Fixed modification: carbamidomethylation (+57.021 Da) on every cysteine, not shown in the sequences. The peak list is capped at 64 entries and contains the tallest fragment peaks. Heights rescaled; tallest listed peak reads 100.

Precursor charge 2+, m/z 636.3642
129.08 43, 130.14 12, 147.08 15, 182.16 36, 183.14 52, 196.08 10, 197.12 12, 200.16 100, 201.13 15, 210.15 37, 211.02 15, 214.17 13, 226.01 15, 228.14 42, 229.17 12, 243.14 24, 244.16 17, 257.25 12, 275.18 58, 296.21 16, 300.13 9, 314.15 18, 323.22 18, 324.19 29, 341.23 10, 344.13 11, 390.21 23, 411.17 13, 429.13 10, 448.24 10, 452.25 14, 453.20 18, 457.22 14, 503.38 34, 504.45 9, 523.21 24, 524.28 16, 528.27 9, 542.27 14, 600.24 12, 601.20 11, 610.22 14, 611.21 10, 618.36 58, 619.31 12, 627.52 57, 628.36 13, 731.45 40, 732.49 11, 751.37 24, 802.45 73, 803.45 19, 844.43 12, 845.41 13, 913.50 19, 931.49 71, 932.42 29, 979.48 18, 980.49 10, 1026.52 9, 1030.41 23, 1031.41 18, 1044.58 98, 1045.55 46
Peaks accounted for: 129.08 = y1-H2O | 147.08 = y1 | 200.16 = a2 | 210.15 = b2-H2O | 228.14 = b2 | 257.25 = y2-H2O | 275.18 = y2 | 323.22 = b3-H2O | 324.19 = b3-NH3 | 341.23 = b3 | 390.21 = y3 | 452.25 = b4-H2O | 453.20 = b4-NH3 | 503.38 = y4 | 504.45 = y4 isotope | 523.21 = b5-H2O or y9++ | 618.36 = y5 | 619.31 = y5 isotope | 627.52 = precursor-H2O++ | 731.45 = y6 | 732.49 = y6 isotope | 751.37 = b7-H2O | 802.45 = y7 | 803.45 = y7 isotope | 913.50 = y8-H2O | 931.49 = y8 | 932.42 = y8 isotope | 979.48 = b9-H2O | 1044.58 = y9 | 1045.55 = y9 isotope
Sequence: QVIEAIDLDKK (prob. 99%)
Precursor mass error: +0.5 ppm
Intensity explained: 67%
Backbone bonds with an ion: 9 of 10
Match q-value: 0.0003
Observed mass: 1270.714 Da

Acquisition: Sample: Solanum lycopersicum. Sample conditions: strain: Micro-Tom; material: fruit plastoglobules. Enzyme: trypsin. Source instrument: Orbitrap Exploris 480. Fragment m/z values are accurate only to about 0.5.